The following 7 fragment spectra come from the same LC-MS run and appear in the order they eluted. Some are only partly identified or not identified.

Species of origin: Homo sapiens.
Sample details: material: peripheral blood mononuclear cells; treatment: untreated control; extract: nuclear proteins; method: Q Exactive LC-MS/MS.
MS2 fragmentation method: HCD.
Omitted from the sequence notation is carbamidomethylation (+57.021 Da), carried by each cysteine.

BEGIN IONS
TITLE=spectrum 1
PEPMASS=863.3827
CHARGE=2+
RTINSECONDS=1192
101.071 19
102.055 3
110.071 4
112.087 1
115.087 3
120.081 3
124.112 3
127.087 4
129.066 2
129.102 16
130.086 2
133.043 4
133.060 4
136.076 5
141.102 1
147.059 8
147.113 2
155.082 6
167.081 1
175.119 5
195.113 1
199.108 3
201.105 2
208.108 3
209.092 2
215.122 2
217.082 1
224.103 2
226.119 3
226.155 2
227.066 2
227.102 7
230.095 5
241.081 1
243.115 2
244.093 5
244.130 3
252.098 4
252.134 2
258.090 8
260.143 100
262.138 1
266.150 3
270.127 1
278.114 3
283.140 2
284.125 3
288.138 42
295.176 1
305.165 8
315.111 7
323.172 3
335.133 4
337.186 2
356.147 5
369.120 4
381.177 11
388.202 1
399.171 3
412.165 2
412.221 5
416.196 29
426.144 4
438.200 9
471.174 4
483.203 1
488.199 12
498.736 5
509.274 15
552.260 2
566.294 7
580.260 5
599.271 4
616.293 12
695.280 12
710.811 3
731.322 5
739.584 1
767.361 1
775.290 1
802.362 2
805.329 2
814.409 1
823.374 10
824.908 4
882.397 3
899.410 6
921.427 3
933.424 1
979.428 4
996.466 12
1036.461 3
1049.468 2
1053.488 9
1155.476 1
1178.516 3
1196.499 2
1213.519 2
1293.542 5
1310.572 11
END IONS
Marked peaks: 101.071 immonium Q; 102.055 immonium E; 127.087 int GP-CO; 133.043 immonium C(cam); 133.060 y1; 147.059 a1; 155.082 int GP; 195.113 int PP; 199.108 int PE-CO; 209.092 int PE-H2O; 226.119 int QP; 226.155 int KP; 227.102 int PE; 230.095 int PC-CO; 244.093 y2-H2O; 244.130 int DK; 252.134 int GPP; 258.090 int PC; 260.143 a2; 266.150 int PPA; 270.127 b2-H2O; 284.125 int PAD; 288.138 b2; 315.111 int PCG; 323.172 int GPPA; 356.147 int PEE; 381.177 int PPAD; 388.202 a3; 399.171 b3-NH3; 412.165 int PCGP; 412.221 int PADK; 416.196 b3; 471.174 y4-NH3; 488.199 y4; 498.736 y9++; 509.274 int PPADK; 599.271 y5-NH3; 616.293 y5; 710.811 y13-H2O++; 731.322 y6; 767.361 y14-H2O++; 802.362 y7; 899.410 y8; 979.428 y9-NH3; 996.466 y9; 1036.461 y10-NH3; 1053.488 y10; 1196.499 y11-NH3; 1213.519 y11; 1293.542 y12-NH3; 1310.572 y12
Possible sequences:
* (carb)-MLQPCGPPADKPEEN (99%)
Modified residues: carbamylation on the N-terminus
Elemental formula: C71H112N20O26S2
Bond coverage: 11 of 14
Protein match: Splicing factor 3B subunit 5 (SF3B5, Q9BWJ5)
Neutral mass: 1724.751 Da

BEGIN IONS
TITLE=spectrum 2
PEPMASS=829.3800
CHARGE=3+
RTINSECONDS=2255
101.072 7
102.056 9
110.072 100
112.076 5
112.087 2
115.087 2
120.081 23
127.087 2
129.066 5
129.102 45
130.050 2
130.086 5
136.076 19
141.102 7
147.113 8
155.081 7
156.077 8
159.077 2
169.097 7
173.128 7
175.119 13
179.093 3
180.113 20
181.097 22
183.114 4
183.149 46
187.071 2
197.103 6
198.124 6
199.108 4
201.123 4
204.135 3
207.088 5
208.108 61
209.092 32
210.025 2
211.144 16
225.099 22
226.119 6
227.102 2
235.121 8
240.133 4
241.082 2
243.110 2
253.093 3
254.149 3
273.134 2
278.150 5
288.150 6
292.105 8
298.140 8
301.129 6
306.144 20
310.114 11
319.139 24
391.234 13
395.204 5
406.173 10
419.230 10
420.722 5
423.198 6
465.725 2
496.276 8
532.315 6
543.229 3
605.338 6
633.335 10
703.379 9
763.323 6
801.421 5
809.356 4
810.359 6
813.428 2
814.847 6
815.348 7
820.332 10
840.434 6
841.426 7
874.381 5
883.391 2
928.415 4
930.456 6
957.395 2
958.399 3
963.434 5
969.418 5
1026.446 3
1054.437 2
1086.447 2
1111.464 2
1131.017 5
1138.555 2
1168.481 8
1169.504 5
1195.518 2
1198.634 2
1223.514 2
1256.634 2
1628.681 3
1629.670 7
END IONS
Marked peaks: 101.072 a1; 102.056 immonium E; 110.072 immonium H; 127.087 int GP-CO; 136.076 immonium Y; 141.102 int PA-CO; 155.081 int GP; 169.097 int PA; 183.149 int PL-CO; 197.103 int HS-CO; 198.124 a2; 207.088 int HS-H2O; 208.108 b2-H2O; 209.092 b2-NH3; 211.144 int PL; 225.099 int HS; 226.119 b2; 235.121 int HP; 253.093 int DH; 298.140 int PAE; 301.129 y2-H2O; 306.144 b3-NH3; 310.114 int GDH; 319.139 y2; 406.173 y3; 419.230 b4-NH3; 420.722 b8-H2O++; 423.198 int LGDH; 496.276 int PLLGD; 532.315 b5-NH3; 543.229 y4; 633.335 int PLLGDH; 703.379 b7-H2O; 763.323 y6; 814.847 y15++; 815.348 y15++ isotope; 820.332 y7; 840.434 b8-H2O; 841.426 b8-NH3; 874.381 y16-H2O++; 883.391 y16++; 957.395 y8; 958.399 y8 isotope; 963.434 b19-H2O++; 969.418 y18++; 1054.437 y9; 1111.464 y10; 1131.017 y21++; 1138.555 b11-NH3; 1168.481 y11; 1628.681 y15
Possible sequences:
* QPPLLGDHPAEYGGPHGGYHSHY (99%)
Modified residues: none
Elemental formula: C113H152N32O33
Bond coverage: 13 of 22
Protein match: Heterogeneous nuclear ribonucleoprotein L (HNRNPL, P14866)
Neutral mass: 2485.118 Da

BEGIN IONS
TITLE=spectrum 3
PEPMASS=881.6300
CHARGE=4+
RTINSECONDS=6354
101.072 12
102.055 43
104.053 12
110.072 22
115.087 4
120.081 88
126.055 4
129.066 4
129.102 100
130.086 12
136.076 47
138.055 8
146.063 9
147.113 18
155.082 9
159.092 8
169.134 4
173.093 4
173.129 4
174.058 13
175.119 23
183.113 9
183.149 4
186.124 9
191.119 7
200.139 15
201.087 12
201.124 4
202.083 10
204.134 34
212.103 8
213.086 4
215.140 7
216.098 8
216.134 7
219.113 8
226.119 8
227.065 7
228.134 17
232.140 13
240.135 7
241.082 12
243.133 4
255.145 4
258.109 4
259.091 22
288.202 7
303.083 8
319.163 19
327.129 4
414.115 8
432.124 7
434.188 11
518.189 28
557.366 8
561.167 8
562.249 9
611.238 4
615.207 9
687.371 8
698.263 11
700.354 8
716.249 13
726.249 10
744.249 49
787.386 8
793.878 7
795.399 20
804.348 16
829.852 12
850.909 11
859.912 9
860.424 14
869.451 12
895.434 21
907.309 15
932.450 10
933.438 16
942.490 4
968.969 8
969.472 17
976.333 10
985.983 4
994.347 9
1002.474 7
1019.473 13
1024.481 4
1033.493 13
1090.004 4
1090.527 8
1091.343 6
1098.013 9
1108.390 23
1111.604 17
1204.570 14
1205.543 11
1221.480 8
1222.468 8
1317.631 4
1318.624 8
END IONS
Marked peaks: 101.072 immonium Q; 102.055 immonium E; 104.053 immonium M; 120.081 immonium F; 129.102 y1-H2O; 130.086 y1-NH3; 136.076 immonium Y; 147.113 y1; 186.124 y2-H2O; 204.134 y2; 258.109 int AEG; 319.163 y3; 434.188 y4; 562.249 y5; 795.399 y15++; 804.348 y7; 850.909 y16-H2O++; 859.912 y16++; 895.434 y17++; 932.450 y8; 968.969 y18++; 969.472 y18++ isotope; 1019.473 y9; 1024.481 y19-H2O++; 1033.493 y19++; 1090.527 y10; 1098.013 y20++; 1204.570 y11; 1317.631 y12
Possible sequences:
* TMEDMN(deam)EYSNIEEFAEGSKINASKNQQDDGK (50%)
* TMEDMNEYSN(deam)IEEFAEGSKINASKNQQDDGK (40%)
* TMEDMNEYSNIEEFAEGSKINASKNQQDDGK at M+1 (5%)
Protein match: Heterogeneous nuclear ribonucleoprotein D-like (HNRNPDL, O14979)
Neutral mass: 3522.491 Da

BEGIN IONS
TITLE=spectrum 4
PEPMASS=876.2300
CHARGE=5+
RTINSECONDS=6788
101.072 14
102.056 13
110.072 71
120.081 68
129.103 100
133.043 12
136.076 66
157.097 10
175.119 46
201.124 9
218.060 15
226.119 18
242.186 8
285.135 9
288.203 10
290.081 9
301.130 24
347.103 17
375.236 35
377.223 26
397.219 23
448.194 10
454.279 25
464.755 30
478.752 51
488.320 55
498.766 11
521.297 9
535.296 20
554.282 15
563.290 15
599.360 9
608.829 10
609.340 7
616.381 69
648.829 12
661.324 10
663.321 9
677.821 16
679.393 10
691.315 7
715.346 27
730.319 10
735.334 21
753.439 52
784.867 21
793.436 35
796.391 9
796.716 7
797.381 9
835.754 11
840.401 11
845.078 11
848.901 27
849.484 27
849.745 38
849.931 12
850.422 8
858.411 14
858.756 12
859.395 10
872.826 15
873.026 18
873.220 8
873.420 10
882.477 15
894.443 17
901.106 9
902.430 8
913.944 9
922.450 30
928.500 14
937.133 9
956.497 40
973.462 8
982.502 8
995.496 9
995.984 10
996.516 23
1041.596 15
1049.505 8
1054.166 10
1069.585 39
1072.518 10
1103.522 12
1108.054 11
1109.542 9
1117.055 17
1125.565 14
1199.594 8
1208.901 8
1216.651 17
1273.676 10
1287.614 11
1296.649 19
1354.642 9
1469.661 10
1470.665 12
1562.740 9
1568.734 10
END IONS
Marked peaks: 101.072 immonium Q; 102.056 immonium E; 110.072 immonium H; 120.081 immonium F; 133.043 immonium C(cam); 136.076 immonium Y; 157.097 a2; 175.119 y1; 201.124 int LS; 218.060 int GC; 226.119 int PQ; 242.186 int LK; 285.135 int HF; 288.203 y2; 290.081 int CE; 301.130 int YH; 347.103 int GCE; 375.236 y3; 377.223 y6++; 397.219 b7++; 454.279 b4; 478.752 b8++; 488.320 y4; 498.766 y8++; 535.296 b9++; 554.282 y9-H2O++; 563.290 y9++; 599.360 y5-NH3; 608.829 b10++; 616.381 y5; 677.821 y11++; 679.393 b6; 715.346 y17+++; 735.334 y12++; 753.439 y6; 784.867 y13++; 793.436 b7; 796.391 y19+++; 840.401 y14-NH3++; 845.078 b21+++; 858.411 y21+++; 882.477 y7; 901.106 y22+++; 913.944 y15-NH3++; 922.450 y15++; 928.500 a8; 956.497 b8; 995.496 b17++; 996.516 y8; 1054.166 y26+++; 1069.585 b9; 1072.518 y17++; 1108.054 b19-H2O++; 1117.055 b19++; 1125.565 y9; 1216.651 b10; 1273.676 b11; 1354.642 y11; 1469.661 y12; 1470.665 y12 isotope; 1562.740 b13; 1568.734 y13
Possible sequences:
* SPLRPQNYLFGCELKADKDYHFKVDNDENEHQLSLR at M+1 (90%)
Modified residues: only the fixed ones
Elemental formula: C192H291N55O61S
Bond coverage: 25 of 35
Protein match: Nucleophosmin (NPM1, P06748)
Neutral mass: 4376.114 Da (M+1 peak)

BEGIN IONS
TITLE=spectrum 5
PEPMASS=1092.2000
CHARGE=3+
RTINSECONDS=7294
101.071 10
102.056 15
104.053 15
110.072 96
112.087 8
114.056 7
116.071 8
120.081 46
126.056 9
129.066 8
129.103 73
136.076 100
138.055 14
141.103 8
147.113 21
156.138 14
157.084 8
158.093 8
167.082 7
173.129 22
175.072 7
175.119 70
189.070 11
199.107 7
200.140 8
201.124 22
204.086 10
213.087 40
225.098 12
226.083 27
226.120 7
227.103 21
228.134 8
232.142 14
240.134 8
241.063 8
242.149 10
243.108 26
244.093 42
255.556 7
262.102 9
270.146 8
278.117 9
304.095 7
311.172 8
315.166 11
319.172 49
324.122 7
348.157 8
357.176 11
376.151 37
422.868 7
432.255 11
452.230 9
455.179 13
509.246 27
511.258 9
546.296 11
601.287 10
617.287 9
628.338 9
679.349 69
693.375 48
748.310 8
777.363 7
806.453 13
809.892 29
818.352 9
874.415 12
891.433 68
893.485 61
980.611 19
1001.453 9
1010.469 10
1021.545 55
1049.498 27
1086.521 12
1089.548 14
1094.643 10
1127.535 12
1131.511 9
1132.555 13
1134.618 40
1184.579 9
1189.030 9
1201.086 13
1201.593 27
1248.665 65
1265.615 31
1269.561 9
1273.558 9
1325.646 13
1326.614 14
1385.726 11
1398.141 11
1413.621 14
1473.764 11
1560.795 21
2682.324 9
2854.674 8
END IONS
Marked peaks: 101.071 immonium Q; 110.072 immonium H; 112.087 immonium R-NH3; 120.081 immonium F; 158.093 y1-NH3; 175.072 b2; 175.119 y1; 244.093 b3-H2O; 262.102 b3; 315.166 int SLN; 319.172 y3; 357.176 b4-H2O; 432.255 y4; 546.296 y5; 617.287 b6; 693.375 y6; 806.453 y7; 893.485 y8; 1010.469 b10; 1021.545 y9; 1086.521 parent-NH3+++; 1089.548 y21++; 1127.535 b23++; 1134.618 y10; 1201.593 y23++; 1265.615 y25++; 1473.764 y13; 1560.795 y14
Possible sequences:
* SSSLNQQGAHSALSSASTSSHN(deam)LQSIFNIGSR (50%)
* SSSLNQQGAHSALSSASTSSHNLQSIFNIGSR at M+1 (45%)
Deamidation and a 13C precursor both add about 1 Da.
Protein match: Matrin-3 (MATR3, P43243)
Neutral mass: 3273.578 Da

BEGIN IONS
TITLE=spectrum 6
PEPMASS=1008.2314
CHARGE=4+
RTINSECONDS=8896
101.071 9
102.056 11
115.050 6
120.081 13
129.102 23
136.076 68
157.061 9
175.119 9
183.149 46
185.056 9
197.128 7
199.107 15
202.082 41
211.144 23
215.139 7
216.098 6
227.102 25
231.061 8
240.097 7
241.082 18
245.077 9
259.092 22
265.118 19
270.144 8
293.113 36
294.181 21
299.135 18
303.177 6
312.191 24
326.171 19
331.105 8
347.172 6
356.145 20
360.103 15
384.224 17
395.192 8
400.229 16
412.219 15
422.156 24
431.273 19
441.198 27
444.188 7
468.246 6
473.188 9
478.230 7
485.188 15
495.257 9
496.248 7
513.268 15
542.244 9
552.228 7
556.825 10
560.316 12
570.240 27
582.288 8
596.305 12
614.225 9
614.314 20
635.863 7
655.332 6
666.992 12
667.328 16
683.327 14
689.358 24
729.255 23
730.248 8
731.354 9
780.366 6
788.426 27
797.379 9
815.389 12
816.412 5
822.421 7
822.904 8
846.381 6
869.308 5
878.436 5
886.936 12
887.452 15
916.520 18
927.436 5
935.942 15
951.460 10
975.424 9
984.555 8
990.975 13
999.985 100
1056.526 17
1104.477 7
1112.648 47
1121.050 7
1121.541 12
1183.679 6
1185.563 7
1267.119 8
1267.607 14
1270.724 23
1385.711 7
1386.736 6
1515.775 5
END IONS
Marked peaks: 101.071 immonium Q; 102.056 immonium E; 129.102 y1-H2O; 136.076 immonium Y; 183.149 int PL-CO; 185.056 b2-NH3; 197.128 int PV; 199.107 int PE-CO; 202.082 b2; 211.144 int PL; 215.139 int LT; 216.098 int SQ; 227.102 int PE; 231.061 int DD; 241.082 int EE-H2O; 245.077 int DE; 259.092 int EE; 265.118 int YE-CO; 293.113 int YE; 294.181 int PLT-H2O; 299.135 b3; 312.191 int PLT; 326.171 int PID; 356.145 int PEE; 360.103 int DDE; 384.224 a4; 395.192 b4-NH3; 412.219 b4; 422.156 int YEE; 431.273 y3; 441.198 int PIDD; 473.188 int IDDE; 485.188 int PEEE; 495.257 b5-H2O; 513.268 b5; 556.825 y9++; 560.316 y4; 570.240 int PIDDE; 582.288 b6-H2O; 614.314 int PLTSSQ; 635.863 y11++; 666.992 y17+++; 667.328 y17+++ isotope; 683.327 int PIDDEI; 689.358 y5; 729.255 int PEEEED; 788.426 y6; 797.379 b8-H2O; 815.389 b8; 822.421 y14++; 886.936 y15++; 916.520 y7; 951.460 y16++; 990.975 y17-H2O++; 999.985 y17++; 1056.526 y18++; 1112.648 y9; 1121.050 y19++; 1183.679 y10; 1185.563 y20++
Possible sequences:
* SNPLTSSQPIDDEIYEELPEEEEDSAPVKVEEQRK (99%)
Modified residues: none
Elemental formula: C171H269N43O69
Bond coverage: 20 of 34
Protein match: Src kinase-associated phosphoprotein 2 (SKAP2, O75563)
Neutral mass: 4028.896 Da

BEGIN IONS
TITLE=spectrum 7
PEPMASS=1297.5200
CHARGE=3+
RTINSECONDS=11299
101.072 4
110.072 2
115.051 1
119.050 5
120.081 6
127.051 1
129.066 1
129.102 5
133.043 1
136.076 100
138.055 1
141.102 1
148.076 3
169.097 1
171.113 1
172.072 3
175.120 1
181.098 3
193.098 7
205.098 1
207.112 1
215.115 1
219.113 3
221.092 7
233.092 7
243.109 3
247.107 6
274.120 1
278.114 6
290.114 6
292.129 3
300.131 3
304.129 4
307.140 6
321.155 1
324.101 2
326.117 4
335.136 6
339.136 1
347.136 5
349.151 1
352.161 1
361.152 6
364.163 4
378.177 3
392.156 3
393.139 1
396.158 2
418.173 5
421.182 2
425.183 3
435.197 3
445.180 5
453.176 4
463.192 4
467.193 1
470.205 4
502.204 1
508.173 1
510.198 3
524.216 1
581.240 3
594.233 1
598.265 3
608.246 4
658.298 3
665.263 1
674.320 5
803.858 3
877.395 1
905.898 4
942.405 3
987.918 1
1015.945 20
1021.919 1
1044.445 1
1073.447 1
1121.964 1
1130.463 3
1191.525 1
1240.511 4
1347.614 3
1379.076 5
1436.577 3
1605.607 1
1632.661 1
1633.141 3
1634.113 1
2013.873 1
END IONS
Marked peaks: 101.072 a2; 115.051 int GG; 120.081 immonium F; 129.066 b2; 133.043 immonium C(cam); 136.076 immonium Y; 148.076 y1-H2O; 172.072 int NG; 193.098 int YG-CO; 205.098 int GF; 221.092 int YG; 274.120 b3-H2O; 278.114 int YN; 292.129 b3; 321.155 a4; 324.101 int YC; 326.117 y2; 335.136 int YNG; 349.151 b4; 393.139 int DYN; 425.183 int GYGF; 435.197 a6; 445.180 b6-H2O; 463.192 b6; 608.246 b7-H2O; 665.263 b8-H2O; 674.320 y10++; 803.858 y13++; 877.395 y14++; 905.898 y15++; 1015.945 y17++; 1044.445 y8; 1073.447 y18++; 1121.964 y19-NH3++; 1130.463 y19++; 1191.525 y9; 1240.511 y21++; 1347.614 y10; 1379.076 y23++; 1436.577 y24++; 1632.661 y28++; 2013.873 y17-NH3
Possible sequences:
* GAYGGGYGGYDDYNGYNDGYGFGSDRFGRDLNYCF at M+1 (85%)
* GAYGGGYGGYDDYN(deam)GYNDGYGFGSDRFGRDLNYCF (5%)
Deamidation and a 13C precursor both add about 1 Da.
Modified residues: only the fixed ones
Elemental formula: C173H221N45O58S
Bond coverage: 18 of 34
Protein match: Heterogeneous nuclear ribonucleoprotein H (HNRNPH1, P31943)
Neutral mass: 3889.538 Da (M+1 peak)